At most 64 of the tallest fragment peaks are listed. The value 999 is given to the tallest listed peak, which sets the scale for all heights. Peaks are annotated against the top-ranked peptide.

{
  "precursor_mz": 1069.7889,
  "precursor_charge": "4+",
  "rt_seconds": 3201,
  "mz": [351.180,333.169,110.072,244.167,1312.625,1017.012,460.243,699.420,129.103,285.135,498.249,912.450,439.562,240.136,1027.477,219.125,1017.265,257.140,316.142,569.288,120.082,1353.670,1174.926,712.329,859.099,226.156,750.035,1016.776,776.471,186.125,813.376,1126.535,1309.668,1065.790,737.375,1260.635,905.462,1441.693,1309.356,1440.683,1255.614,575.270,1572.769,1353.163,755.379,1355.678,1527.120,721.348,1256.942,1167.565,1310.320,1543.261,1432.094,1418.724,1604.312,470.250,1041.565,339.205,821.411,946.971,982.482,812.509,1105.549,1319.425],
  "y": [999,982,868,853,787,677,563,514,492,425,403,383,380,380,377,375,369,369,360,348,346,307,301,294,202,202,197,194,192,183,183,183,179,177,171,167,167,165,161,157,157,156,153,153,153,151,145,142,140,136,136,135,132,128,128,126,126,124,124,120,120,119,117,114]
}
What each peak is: 244.17 = y2 +PK, 460.24 = y4 +SE, 575.27 = y5 +D, 712.33 = y6 +H, 813.38 = y7 +T, 912.45 = y8 +V, 1027.48 = y9 +D, 1126.54 = y10 +V, 1312.63 = y12 +GE, 1440.68 = y13 +K, 859.10 = y22+++, 351.18 = b3 +NVH, 498.25 = b4 +F, 569.29 = b5 +A, 755.38 = b7 +SV, 1418.72 = b24++, 129.10 = y1-H2O, 226.16 = y2-H2O, 333.17 = b3-H2O, 737.38 = b7-H2O, 186.13 = a2, 257.14 = internal HF-CO, 285.14 = internal HF, 110.07 = Imm-H, 120.08 = Imm-F, 1441.69 = y13 isotope
Candidate: NVHFASVVNSFIEKENYHYVTILMKGEVDVTHDSEPK
Match confidence: fairly high, 90%
PTMs: none; Formula: C192H291N49O60S; Precursor error: +7.4 ppm; Bonds covered: 15 of 36; Organism: Homo sapiens; Neutral mass: 4275.126 Da; Residues the ladder does not order: N1-H3, S6-V7, V8-E15, N16-M24, G26-E27, S34-E35, P36-K37

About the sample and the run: The sample derives from Homo sapiens. Digest: trypsin. Peptide fragmentation: HCD.